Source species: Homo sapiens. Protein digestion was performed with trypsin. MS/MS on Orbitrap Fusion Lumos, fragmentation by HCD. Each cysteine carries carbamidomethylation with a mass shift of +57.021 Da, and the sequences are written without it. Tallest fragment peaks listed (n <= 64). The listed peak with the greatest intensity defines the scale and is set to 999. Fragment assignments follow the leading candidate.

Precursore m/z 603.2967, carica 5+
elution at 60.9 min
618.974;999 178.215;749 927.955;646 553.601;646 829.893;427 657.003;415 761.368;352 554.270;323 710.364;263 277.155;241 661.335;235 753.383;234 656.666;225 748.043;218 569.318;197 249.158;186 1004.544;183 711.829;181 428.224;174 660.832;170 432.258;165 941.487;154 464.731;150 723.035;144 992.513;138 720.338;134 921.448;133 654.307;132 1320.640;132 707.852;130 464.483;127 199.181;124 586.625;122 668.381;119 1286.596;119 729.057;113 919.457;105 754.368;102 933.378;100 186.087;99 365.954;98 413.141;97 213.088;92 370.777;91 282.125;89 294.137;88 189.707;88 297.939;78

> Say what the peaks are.
432.258 y4 | 569.318 y5 | 668.381 y6 | 941.487 y8 | 654.307 y12(2+) | 711.829 y13(2+) | 761.368 y14(2+) | 829.893 y15(2+) | 553.601 y15(3+) | 586.625 y16(3+) | 927.955 y17(2+) | 618.974 y17(3+) | 656.666 y18(3+) | 186.087 b2 | 428.224 b3 | 919.457 y17-NH3(2+) | 657.003 y18(3+)+i

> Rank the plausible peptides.
ANK(+114.04)SQECLIPVHVDGDGHCLVHAVSR
Certainty: firm, 99%
Alternative assignments: nothing close

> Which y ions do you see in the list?
y4, y5, y6, y8, y12, y13, y14, y15, y16, y17 and y18.